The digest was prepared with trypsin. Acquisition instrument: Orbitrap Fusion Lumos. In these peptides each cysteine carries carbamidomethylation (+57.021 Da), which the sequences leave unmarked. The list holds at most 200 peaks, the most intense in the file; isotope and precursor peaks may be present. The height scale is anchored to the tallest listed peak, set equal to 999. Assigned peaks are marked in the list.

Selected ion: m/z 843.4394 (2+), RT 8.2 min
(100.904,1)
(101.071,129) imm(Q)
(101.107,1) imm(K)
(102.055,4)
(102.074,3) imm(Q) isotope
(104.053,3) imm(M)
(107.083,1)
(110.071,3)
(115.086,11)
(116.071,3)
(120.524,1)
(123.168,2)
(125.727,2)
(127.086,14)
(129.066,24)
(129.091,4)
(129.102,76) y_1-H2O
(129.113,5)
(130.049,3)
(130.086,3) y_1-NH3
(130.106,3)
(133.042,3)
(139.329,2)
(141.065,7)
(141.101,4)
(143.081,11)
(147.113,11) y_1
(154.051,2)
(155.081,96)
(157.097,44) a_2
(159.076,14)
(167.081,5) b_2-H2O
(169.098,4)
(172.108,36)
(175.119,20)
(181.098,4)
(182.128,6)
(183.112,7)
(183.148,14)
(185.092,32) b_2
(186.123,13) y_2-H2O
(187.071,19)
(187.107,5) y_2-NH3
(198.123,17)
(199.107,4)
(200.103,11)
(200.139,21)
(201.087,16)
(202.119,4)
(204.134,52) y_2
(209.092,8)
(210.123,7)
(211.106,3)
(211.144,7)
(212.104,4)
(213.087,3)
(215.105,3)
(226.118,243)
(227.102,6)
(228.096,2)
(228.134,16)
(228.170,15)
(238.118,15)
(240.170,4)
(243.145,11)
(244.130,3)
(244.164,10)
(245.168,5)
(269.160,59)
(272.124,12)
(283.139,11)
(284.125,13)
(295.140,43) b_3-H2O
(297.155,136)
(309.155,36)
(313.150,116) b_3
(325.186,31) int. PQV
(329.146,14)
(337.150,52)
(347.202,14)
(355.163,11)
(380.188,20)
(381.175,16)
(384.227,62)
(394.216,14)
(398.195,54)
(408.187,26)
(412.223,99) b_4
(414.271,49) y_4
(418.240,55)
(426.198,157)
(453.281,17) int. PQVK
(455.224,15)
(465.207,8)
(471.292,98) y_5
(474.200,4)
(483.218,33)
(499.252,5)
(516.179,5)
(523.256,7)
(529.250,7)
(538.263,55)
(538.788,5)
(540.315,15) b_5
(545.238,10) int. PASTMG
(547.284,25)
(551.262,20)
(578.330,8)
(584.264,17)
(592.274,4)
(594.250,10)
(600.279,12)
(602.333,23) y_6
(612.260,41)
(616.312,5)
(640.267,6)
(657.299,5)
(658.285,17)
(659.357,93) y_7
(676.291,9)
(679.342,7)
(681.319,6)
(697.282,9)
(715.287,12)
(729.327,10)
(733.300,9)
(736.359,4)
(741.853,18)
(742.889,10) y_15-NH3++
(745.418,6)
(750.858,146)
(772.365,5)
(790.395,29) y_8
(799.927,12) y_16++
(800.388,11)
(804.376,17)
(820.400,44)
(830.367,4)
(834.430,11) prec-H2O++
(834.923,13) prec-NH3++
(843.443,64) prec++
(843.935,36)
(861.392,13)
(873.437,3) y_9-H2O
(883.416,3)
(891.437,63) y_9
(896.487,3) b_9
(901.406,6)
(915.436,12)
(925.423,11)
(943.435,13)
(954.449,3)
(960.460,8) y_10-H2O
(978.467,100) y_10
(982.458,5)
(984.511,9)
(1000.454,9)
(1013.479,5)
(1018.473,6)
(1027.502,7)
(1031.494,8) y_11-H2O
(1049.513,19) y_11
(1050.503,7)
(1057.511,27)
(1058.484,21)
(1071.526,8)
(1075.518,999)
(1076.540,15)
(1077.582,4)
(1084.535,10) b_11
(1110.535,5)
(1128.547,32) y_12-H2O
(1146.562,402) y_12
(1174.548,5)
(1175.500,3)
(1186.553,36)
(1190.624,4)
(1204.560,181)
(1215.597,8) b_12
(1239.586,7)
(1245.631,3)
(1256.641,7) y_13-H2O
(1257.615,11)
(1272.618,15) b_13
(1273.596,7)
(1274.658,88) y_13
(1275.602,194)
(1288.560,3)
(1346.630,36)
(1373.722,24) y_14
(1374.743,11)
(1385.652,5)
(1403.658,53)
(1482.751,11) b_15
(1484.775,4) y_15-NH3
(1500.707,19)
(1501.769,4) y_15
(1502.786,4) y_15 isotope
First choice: SPQVKPASTMGMGPLGK, probability 99%
Molecular formula: C72H124N20O22S2 | Explained intensity: 33% | Cleavages seen: 15 of 16 | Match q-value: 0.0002 | Observed mass: 1684.864 Da